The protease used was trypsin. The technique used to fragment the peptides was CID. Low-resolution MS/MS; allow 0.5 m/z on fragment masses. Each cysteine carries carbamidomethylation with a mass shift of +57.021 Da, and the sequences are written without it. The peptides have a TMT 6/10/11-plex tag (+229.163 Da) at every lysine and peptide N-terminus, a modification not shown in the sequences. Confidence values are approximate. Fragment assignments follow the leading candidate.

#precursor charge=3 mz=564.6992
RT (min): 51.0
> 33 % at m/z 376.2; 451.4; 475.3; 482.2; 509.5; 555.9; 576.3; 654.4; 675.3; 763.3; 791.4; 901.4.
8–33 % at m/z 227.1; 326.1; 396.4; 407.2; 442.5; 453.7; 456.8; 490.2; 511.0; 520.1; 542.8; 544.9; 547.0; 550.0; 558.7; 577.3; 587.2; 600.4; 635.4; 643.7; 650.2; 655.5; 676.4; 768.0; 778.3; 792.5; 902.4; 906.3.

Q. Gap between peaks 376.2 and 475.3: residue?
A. Difference 99.1, in line with valine (V) (residue mass 99.1).

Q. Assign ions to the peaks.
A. 376.2 = y1, 396.4 = b5++, 451.4 = y6++, 475.3 = y2, 509.5 = b7++, 520.1 = y7++, 550.0 = b8-H2O++, 576.3 = y3, 577.3 = y3 M+1, 600.4 = b9-H2O++, 654.4 = b4, 655.5 = b4 M+1, 675.3 = y4, 676.4 = y4 M+1, 791.4 = b5, 792.5 = b5 M+1, 901.4 = y6, 902.4 = y6 M+1

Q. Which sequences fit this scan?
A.
1) LVIVHPEVTVK, probability 99%

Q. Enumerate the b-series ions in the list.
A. b4, b5 and b7.

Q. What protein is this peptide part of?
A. Gem-associated protein 4 (GEMIN4, P57678), residues 552 to 562.

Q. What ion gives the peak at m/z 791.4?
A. That's b5 at m/z 791.4, in other words the first 5 residues (LVIVH), charge 1+.

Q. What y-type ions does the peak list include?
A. y1, y2, y3, y4, y6 and y7.